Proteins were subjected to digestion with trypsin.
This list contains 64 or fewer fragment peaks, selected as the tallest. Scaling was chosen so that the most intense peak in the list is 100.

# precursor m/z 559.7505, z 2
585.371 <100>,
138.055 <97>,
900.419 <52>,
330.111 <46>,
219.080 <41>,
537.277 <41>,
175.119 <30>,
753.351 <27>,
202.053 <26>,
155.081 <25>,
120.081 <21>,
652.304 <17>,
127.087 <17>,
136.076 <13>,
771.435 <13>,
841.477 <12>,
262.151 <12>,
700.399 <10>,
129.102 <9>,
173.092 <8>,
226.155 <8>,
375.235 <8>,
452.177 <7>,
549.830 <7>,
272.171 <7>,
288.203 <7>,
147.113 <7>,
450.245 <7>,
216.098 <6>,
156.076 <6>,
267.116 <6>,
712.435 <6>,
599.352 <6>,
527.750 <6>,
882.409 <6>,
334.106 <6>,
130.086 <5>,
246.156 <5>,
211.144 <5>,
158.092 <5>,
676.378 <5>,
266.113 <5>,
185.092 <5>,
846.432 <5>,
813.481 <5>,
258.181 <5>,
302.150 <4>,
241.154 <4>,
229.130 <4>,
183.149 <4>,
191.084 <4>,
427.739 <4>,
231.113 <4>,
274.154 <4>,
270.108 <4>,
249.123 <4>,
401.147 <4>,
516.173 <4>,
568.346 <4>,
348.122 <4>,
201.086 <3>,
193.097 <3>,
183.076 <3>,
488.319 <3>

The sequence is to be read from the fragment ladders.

The precursor is at m/z 559.7505, its charge is 2+, and its neutral mass is 1117.486 Da.

From the C-terminus, the y series, with water plus one proton (19.018) as its origin:
y1 175.119: +156.101 = R
y2 246.156: +71.037 = A
y4 450.245: +204.089 = possibly F + G (order not shown)
y5 537.277: +87.032 = S
y6 652.304: +115.027 = D
y7 753.351: +101.047 = T
y8 900.419: +147.068 = F
Taking the last y ion from MH+ leaves 218.07 = possibly A + M(+15.99), or M + S (order not shown)

That gives [218.07 Da]FTDS[204.089 Da]AR; these steps do not settle the rest.

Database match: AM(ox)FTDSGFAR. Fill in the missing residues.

- AM(ox): calculated 218.073, observed 218.07
- GF: calculated 204.090, observed 204.089
Calculated mass 1117.486 Da; observed 1117.486 Da.

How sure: 0.99
Annotated peaks: y1 at 175.119 | y2 at 246.156 | y4 at 450.245 | y5 at 537.277 | y6 at 652.304 | y7 at 753.351 | y8 at 900.419 | b2 at 219.080 | y1-NH3 at 158.092 | y2-NH3 at 229.130 | y8-H2O at 882.409 | b2-CH4SO at 155.081 | b3-CH4SO at 302.150 | a2 at 191.084 | p-CH4SO++ at 527.750 | imm. F at 120.081